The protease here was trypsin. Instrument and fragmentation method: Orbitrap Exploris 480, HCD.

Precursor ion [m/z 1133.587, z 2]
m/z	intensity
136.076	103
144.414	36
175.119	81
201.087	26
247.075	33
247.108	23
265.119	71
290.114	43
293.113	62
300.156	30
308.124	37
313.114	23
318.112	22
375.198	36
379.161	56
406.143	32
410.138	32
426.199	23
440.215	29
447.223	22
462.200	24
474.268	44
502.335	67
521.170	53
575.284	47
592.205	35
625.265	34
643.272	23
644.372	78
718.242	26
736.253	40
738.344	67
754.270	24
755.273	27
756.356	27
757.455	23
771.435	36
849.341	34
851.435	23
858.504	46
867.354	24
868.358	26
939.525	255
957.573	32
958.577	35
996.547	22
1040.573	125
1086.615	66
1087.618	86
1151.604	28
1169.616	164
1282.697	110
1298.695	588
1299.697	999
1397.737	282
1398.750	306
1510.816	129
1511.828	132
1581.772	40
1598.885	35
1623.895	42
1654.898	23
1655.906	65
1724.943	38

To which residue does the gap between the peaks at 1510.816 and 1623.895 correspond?
Between the peaks lies a gap of 113.079, matching leucine or isoleucine (L/I), for which the residue mass is 113.084.

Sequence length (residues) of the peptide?
A total of 21 residues.

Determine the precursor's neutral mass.
First m/z − 1.00728, then × 2: 2265.159 Da.

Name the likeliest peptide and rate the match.
GSYAYTLIDIETPAGPDIITR [secure, 99%]

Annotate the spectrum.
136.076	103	imm Y
144.414	36	?
175.119	81	y1
201.087	26	?
247.075	33	?
247.108	23	?
265.119	71	?
290.114	43	b3-18
293.113	62	?
300.156	30	?
308.124	37	b3
313.114	23	?
318.112	22	?
375.198	36	?
379.161	56	b4
406.143	32	?
410.138	32	?
426.199	23	?
440.215	29	?
447.223	22	?
462.200	24	?
474.268	44	?
502.335	67	y4
521.170	53	?
575.284	47	?
592.205	35	?
625.265	34	b6-18
643.272	23	b6
644.372	78	?
718.242	26	?
736.253	40	?
738.344	67	b7-18
754.270	24	?
755.273	27	?
756.356	27	b7
757.455	23	?
771.435	36	y7
849.341	34	?
851.435	23	b8-18
858.504	46	?
867.354	24	?
868.358	26	?
939.525	255	y9
957.573	32	?
958.577	35	?
996.547	22	?
1040.573	125	y10
1086.615	66	?
1087.618	86	?
1151.604	28	y11-18
1169.616	164	y11
1282.697	110	y12
1298.695	588	?
1299.697	999	?
1397.737	282	y13
1398.750	306	y13 M+1
1510.816	129	y14
1511.828	132	y14 M+1
1581.772	40	?
1598.885	35	?
1623.895	42	y15
1654.898	23	?
1655.906	65	?
1724.943	38	y16
Apparently also in the isolation window: EYMDAGSLVPDEVTIGIVAER, 2+, precursor 1132.56. Ions: 293.11 is b2, 375.20 is y3, 474.27 is y4, 644.37 is y6, 754.27 is b7, 757.46 is y7, 858.50 is y8, 867.35 is b8, 957.57 is y9, 1086.62 is y10, 1298.70 is y12, 1654.90 is y16